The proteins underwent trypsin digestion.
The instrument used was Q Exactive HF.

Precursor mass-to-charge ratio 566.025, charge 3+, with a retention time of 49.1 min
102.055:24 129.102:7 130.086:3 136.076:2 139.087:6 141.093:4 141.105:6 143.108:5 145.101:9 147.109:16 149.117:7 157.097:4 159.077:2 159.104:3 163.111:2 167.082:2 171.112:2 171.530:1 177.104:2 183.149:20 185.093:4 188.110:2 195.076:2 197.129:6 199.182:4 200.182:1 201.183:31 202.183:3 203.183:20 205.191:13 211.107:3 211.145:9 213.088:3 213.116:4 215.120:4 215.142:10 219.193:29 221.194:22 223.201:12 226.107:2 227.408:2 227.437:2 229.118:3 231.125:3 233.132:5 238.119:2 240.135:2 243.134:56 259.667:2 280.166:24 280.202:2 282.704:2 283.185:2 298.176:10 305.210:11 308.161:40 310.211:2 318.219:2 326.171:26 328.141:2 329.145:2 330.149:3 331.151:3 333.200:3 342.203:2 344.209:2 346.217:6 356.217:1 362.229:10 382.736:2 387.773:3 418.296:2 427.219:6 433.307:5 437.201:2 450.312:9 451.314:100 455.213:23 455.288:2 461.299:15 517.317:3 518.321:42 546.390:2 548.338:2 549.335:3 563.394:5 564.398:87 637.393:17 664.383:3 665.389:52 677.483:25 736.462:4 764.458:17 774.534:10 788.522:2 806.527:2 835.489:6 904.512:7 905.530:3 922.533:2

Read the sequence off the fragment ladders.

A neutral mass of 1695.053 Da follows from the precursor at m/z 566.025 with charge 3+.

Beginning at water plus a proton (19.018), read the y ions from the C-terminus:
y1 451.314: +432.296 = K(+304.21)
y2 564.398: +113.084 = L/I
y3 677.483: +113.085 = L/I
y4 774.534: +97.051 = P
Intact peptide (MH+) less the final y ion: 921.53 = residues left unassigned

Beginning at a proton (1.007), read the b ions from the N-terminus:
b1 362.229: +361.222 = G with the terminal +304.21
b2 461.299: +99.070 = V
b3 518.321: +57.022 = G
b4 665.389: +147.068 = F
b5 764.458: +99.069 = V
b6 835.489: +71.031 = A
b7 922.533: +87.044 = S

The matched peptide is (itraq8)-GVGFVASPLLK(itraq8), calculated mass 1695.054 Da. The ladders do not distinguish L from I.

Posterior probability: 99%
Peak identities:
  451.314 y1
  564.398 y2
  282.704 y2 2+
  677.483 y3
  774.534 y4
  387.773 y4 2+
  362.229 b1
  461.299 b2
  518.321 b3
  665.389 b4
  764.458 b5
  835.489 b6
  922.533 b7
  546.390 y2-H2O
  904.512 b7-H2O
  433.307 a2
  637.393 a4
  736.462 a5
  280.166 internal SPL-H2O
  298.176 internal SPL
  305.210 intact tag